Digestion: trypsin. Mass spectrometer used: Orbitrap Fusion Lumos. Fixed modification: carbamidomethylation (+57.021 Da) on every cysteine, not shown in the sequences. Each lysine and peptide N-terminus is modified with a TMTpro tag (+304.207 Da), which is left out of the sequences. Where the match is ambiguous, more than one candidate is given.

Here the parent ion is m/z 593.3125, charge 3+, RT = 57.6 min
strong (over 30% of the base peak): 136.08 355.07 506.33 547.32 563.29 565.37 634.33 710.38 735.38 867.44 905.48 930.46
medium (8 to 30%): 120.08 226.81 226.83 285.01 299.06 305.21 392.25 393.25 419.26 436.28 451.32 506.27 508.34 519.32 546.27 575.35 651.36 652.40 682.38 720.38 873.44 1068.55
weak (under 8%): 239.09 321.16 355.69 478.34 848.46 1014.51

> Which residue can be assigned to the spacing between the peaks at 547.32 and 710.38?
Subtraction gives 163.06, which matches the residue mass of tyrosine (Y) (163.06).

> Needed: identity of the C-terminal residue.
R, that is, arginine.

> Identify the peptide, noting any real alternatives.
NQYYGITAGPAYR (prob. 99%)

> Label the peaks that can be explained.
506.27  y4
563.29  y5
634.33  y6
735.38  y7
848.46  y8
905.48  y9
1068.55  y10
419.26  b1
547.32  b2
710.38  b3
873.44  b4
930.46  b5
321.16  y2-NH3
546.27  y5-NH3
519.32  a2
682.38  a3
136.08  imm. Y
305.21  whole tag

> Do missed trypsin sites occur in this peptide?
No.

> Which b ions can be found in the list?
b1, b2, b3, b4 and b5.